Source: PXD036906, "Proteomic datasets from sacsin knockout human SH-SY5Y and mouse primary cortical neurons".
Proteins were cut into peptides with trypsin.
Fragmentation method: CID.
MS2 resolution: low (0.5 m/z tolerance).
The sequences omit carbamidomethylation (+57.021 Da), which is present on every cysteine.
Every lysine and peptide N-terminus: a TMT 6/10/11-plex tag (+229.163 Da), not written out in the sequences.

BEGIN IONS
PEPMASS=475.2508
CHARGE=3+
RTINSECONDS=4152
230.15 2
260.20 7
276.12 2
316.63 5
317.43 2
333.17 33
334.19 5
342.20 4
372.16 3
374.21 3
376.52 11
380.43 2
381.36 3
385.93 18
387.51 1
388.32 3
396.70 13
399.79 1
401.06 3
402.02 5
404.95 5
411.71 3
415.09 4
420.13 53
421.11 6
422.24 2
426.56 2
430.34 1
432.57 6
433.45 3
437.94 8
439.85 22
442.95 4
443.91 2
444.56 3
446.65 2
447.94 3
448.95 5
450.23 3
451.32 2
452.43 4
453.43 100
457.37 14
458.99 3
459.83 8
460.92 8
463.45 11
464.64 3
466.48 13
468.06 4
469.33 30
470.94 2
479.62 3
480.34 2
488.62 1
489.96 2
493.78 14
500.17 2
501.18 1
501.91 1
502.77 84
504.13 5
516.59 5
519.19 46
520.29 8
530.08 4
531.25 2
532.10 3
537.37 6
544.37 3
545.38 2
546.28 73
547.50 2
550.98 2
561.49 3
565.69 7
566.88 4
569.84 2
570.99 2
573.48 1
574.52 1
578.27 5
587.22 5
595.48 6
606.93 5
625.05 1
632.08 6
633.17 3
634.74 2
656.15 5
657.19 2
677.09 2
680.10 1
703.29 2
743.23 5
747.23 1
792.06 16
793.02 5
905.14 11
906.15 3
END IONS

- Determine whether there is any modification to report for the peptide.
  Nope.

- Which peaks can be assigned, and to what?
  y2	276.12
y3	333.17
y4	420.13
y5	519.19
b5	792.06
b5 2+	396.70
b6	905.14
b6 2+	453.43
b7 2+	502.77
b8 2+	546.28
b7-H2O 2+	493.78
parent-H2O 3+	469.33
y4 isotope	421.11
y5 isotope	520.29
b5 isotope	793.02
b6 isotope	906.15

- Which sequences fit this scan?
  EGNFDIVSGTR (confident)

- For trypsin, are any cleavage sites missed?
  The peptide contains none.

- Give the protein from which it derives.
  Dolichol-phosphate mannosyltransferase subunit 1 (Dpm1, O70152), residues 137 to 147.